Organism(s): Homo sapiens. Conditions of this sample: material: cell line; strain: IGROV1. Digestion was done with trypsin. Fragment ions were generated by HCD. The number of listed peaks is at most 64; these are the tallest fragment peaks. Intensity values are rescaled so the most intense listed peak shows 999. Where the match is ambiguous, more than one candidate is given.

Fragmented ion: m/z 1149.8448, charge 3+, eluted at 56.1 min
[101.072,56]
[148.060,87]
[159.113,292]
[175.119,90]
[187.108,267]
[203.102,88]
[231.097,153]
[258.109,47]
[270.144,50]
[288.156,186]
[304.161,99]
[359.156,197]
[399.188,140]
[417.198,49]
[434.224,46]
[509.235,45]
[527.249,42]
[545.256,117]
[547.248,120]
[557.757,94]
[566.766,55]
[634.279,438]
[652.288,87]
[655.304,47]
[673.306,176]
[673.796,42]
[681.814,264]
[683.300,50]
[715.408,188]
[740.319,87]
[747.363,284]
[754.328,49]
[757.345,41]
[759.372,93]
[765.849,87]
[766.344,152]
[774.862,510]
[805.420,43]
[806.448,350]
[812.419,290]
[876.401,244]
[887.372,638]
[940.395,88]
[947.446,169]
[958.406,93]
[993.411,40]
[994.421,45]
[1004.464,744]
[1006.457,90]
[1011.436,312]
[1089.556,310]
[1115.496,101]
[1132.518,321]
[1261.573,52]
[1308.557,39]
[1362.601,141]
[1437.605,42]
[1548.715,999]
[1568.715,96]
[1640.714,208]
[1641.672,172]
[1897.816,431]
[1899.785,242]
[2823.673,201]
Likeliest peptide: LAEQAERYDDM[+15.9949]AAC[+57.0215]MKSVTEQGAELSNEER
Probability: 60%
Close rivals: LAEQAERYDDMAAC[+57.0215]M[+15.9949]KSVTEQGAELSNEER 30%
Localization is not certain.
Organism: Homo sapiens
Neutral mass: 3446.513 Da
Peak annotations, taking the likeliest candidate:
- 175.119: y1
- 304.161: y2
- 547.248: y4
- 634.279: y5
- 747.363: y6
- 876.401: y7
- 947.446: y8
- 1004.464: y9
- 1132.518: y10
- 566.766: y10(2+)
- 1261.573: y11
- 1362.601: y12
- 681.814: y12(2+)
- 1548.715: y14
- 774.862: y14(2+)
- 1899.785: b16
- 1115.496: y10-NH3
- 557.757: y10-H2O(2+)
- 673.306: y12-NH3(2+)
- 765.849: y14-H2O(2+)
- 766.344: y14-NH3(2+)
- 1011.436: y18-NH3(2+)
- 159.113: SV-CO internal
- 187.108: SV internal
- 203.102: TE-CO internal
- 231.097: TE internal
- 258.109: EQ internal
- 270.144: SVT-H2O internal
- 288.156: SVT internal
- 359.156: TEQ internal
- 417.198: SVTE internal
- 101.072: imm Q